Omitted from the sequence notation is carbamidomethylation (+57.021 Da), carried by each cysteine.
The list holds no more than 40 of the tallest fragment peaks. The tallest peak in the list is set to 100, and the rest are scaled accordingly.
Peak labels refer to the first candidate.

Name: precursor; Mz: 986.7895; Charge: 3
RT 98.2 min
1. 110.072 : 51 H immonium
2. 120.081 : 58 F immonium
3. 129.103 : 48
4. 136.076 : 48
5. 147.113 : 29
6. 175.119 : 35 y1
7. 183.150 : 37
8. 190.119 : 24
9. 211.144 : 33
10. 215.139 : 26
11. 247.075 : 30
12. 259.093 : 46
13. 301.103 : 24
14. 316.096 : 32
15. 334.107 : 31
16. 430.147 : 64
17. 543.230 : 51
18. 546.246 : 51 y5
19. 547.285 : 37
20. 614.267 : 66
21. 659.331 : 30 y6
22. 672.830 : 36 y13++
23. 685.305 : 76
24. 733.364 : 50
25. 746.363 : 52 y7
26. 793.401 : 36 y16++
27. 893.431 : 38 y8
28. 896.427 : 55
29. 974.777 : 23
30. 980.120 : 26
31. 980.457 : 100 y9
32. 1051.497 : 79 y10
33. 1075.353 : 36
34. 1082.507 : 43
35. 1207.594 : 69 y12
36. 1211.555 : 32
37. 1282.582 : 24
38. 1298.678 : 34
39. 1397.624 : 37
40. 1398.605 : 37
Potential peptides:
  ICNGDGGTPLVCEGLAHGVASFSLGPCGR (90%)
Mods: only the fixed ones | Molecular formula: C123H196N38O41S3 | Calculated monoisotopic mass: 2957.3582 Da | Share of listed intensity explained: 37% | Neutral mass: 2957.347 Da | Order taken from the database: I1-E13, G14-A16, G18-V19, G25-G28

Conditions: The sample derives from Homo sapiens. Experimental condition: material: bladder tissue; method: LC-MS/MS, Q Exactive HF. Fragmentation technique: HCD.